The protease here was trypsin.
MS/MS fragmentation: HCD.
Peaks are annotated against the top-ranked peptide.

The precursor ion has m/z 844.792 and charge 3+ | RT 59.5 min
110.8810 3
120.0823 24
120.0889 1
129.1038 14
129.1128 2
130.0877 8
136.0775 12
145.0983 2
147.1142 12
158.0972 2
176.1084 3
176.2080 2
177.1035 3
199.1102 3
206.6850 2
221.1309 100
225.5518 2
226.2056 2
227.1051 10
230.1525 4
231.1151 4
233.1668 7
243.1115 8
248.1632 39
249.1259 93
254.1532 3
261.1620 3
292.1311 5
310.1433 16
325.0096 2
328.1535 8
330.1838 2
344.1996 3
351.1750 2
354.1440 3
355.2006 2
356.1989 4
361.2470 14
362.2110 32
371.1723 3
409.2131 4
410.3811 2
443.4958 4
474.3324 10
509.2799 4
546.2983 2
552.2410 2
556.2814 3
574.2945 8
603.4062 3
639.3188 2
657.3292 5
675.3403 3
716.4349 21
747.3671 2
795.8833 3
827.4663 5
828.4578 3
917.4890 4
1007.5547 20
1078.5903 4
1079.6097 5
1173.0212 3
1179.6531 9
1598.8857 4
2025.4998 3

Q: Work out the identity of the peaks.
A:
147.11,y1
248.16,y2
361.25,y3
474.33,y4
716.43,y6
1007.55,y8
1078.59,y9
1179.65,y10
249.13,b2
362.21,b3
509.28,b4
129.10,y1-H2O
130.09,y1-NH3
230.15,y2-H2O
827.47,y7-NH3
231.12,b2-H2O
344.20,b3-H2O
917.49,b8-H2O
221.13,a2
199.11,PE-CO internal
227.11,PE internal
233.17,FI-CO internal
243.11,QN internal
261.16,FI internal
292.13,YQ internal
310.14,PET-H2O internal
328.15,PET internal
371.17,QNQ internal
574.29,PETVF internal
675.34,PETVFT internal
120.08,Imm-F
136.08,Imm-Y

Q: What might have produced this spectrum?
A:
1. TFIFPETVFTAVTAYQNQLITK: 0.99

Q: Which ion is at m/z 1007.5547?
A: The ion y8 accounts for m/z 1007.5547: the last 8 residues (YQNQLITK), charge 1+.

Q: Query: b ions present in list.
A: b2, b3 and b4.